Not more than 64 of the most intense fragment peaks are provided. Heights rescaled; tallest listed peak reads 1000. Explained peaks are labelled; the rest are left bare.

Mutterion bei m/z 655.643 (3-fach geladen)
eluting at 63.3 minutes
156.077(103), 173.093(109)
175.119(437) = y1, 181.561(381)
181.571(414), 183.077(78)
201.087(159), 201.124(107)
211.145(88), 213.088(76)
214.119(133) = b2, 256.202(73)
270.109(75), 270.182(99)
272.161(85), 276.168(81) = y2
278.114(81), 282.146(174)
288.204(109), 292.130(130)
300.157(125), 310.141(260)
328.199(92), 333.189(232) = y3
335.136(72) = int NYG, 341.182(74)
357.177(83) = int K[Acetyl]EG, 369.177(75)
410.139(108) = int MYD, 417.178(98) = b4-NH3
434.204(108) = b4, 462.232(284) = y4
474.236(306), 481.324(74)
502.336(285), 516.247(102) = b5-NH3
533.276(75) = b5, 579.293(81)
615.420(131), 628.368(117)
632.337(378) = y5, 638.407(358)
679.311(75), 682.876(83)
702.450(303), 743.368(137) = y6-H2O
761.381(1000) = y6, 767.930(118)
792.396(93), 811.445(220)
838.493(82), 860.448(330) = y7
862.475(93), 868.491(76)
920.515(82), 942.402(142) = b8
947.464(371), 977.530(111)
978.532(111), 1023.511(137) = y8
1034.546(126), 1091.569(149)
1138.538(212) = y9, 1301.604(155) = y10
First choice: VNYGVMYDYVEK[Acetyl]EGTR [0.99]
Formula: C87H129N21O29S; Monoisotopic mass: 1963.8986 Da; Explained intensity: 40%; Bond coverage: 13 of 15; Protein: Putative mitochondrial cysteine synthase (MCY1, P53206); Location: 266-281; Protein's organism: Saccharomyces cerevisiae; Neutral mass: 1963.907 Da; Order not shown by the fragments: V1-N2, Y3-G4

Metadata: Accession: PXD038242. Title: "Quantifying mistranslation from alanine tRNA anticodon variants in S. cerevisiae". In terms of species, the sample is from Saccharomyces cerevisiae. Sample details: material: cells; medium: medium lacking leucine and uracil. Digestion protease: trypsin. The instrument in this experiment was Orbitrap Eclipse; ions were fragmented by HCD.